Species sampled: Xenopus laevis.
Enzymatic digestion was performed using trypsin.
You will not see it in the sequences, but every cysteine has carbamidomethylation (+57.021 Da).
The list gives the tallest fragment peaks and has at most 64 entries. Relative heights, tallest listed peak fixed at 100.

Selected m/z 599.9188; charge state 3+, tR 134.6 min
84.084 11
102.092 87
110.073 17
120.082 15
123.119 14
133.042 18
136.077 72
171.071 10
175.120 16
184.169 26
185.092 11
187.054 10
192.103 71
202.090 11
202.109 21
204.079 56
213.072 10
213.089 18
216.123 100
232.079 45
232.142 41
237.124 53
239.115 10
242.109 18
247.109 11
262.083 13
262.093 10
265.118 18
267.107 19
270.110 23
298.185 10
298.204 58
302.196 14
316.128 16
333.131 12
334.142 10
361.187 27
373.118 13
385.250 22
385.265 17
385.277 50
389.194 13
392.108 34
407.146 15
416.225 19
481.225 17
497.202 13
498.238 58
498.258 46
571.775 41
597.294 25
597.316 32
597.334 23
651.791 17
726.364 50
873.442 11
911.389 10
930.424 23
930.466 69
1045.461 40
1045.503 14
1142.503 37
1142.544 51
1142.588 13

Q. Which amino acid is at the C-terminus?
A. Residue: arginine (R).

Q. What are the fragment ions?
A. {"y1+": 175.120, "y2+": 232.142, "y3+": 361.187, "y4+": 498.238, "y5+": 597.316, "y6+": 726.364, "y7+": 873.442, "y8+": 930.424, "y9+": 1045.461, "y10+": 1142.503, "y10++": 571.775, "y11++": 651.791, "b2+": 265.118, "y4-NH3+": 481.225, "b2-H2O+": 247.109, "b3-H2O+": 407.146, "a2+": 237.124, "int(PDG)": 270.110, "int(GFE-H2O)": 316.128, "int(GFE)": 334.142, "int(CPD)": 373.118, "int(CAC)": 392.108, "imm. H": 110.073, "imm. F": 120.082, "imm. C(cam)": 133.042, "imm. Y": 136.077}

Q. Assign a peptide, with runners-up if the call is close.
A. YTCACPDGFEVHEGR 99%

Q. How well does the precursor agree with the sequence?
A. A theoretical m/z of 599.9155 puts the error at +5.5 ppm.

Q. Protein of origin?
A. Very low-density lipoprotein receptor precursor (vldlr.S, O42126), residues 733 to 747 (not unique: other genes encoding it, 1).

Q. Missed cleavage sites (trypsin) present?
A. No missed cleavages.